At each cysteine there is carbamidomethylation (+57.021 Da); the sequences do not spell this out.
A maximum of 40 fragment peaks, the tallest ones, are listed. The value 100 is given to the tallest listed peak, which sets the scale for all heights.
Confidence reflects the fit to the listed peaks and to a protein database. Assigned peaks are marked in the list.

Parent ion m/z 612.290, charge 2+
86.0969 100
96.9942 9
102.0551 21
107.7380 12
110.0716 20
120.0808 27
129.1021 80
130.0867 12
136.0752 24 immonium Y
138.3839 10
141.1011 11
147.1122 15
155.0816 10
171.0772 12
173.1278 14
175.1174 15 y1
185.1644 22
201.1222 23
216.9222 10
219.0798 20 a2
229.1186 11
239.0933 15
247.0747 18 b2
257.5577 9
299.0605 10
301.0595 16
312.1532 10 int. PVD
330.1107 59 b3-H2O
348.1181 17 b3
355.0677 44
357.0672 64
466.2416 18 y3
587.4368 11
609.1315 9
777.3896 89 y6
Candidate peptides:
- DMTVPVDYQR, probability 98%
Mods: none
Elemental formula: C52H82N14O18S
Protein match: AB hydrolase-1 domain-containing protein (ASPBRDRAFT_45142, A0A1L9UDX2)
Residues: 210-219
Protein's organism: Aspergillus brasiliensis
Residues whose order the peaks leave open: D1-M2, P5-D7, Y8-Q9

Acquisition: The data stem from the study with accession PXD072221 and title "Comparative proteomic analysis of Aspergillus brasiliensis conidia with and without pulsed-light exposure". Species sampled: Aspergillus brasiliensis CBS 101740. Conditions of this sample: strain: CBS 101740; material: conidia; treatment: pulsed light; dose: 1.24 J/cm2. The protease here was trypsin. The mass spectrometer was Q Exactive HF.